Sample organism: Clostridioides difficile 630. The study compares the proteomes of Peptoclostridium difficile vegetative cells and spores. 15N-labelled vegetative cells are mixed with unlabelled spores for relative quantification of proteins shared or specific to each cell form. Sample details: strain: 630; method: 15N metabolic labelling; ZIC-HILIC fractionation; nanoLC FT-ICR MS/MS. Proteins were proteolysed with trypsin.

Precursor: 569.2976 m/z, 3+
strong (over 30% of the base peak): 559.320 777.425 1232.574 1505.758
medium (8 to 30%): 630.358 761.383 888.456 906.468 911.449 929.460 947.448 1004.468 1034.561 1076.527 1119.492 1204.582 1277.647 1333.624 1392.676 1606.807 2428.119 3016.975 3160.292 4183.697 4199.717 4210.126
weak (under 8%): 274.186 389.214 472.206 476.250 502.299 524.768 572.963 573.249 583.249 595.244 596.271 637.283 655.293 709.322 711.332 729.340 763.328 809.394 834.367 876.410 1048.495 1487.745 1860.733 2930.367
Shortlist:
1) VTIDNEKEFAGIDVR (prob. 0.99)
Chemical formula: C74H120N20O26; Calculated mass: 1704.8683 Da; Precursor error: +1.6 ppm; Cleavages seen: 12 of 14; Species: Clostridioides difficile; Precursor neutral mass: 1704.871 Da
Explained peaks: y2 at 274.186, y3 at 389.214, int(IDNE) at 472.206, int(KEFA) at 476.250, y4 at 502.299, y5 at 559.320, y6 at 630.358, b6-NH3 at 655.293, y7 at 777.425, y8-H2O at 888.456, y8 at 906.468, b8-H2O at 911.449, b8 at 929.460, y9 at 1034.561, b9 at 1076.527, b11 at 1204.582, y11 at 1277.647, y12 at 1392.676, y13-H2O at 1487.745, y13 at 1505.758, y14 at 1606.807